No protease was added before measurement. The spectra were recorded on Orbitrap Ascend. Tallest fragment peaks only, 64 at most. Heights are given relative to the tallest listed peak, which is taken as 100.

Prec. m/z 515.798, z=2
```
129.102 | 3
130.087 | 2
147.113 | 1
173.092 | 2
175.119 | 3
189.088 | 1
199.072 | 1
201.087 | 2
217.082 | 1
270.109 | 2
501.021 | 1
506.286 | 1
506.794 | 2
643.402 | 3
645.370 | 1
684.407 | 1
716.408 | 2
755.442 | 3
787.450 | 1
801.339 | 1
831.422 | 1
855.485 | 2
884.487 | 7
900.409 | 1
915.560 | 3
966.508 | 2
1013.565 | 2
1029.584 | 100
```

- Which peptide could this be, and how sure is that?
  DTVRVIAEK
P(correct): 99%

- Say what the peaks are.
  y1 147.11
y8 915.56
b2 217.08
b6 684.41
b7 755.44
b8 884.49
y1-H2O 129.10
y1-NH3 130.09
b2-H2O 199.07
a2 189.09
prec-H2O 2+ 506.79

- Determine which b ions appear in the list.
  b2, b6, b7 and b8.

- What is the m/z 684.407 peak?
  The peak at m/z 684.407 comes from b6, that is, the first 6 residues (DTVRVI), charge 1+.

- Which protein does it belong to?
  Tight junction protein ZO-3 (TJP3, O95049), residues 662 to 670.

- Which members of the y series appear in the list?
  y1 and y8.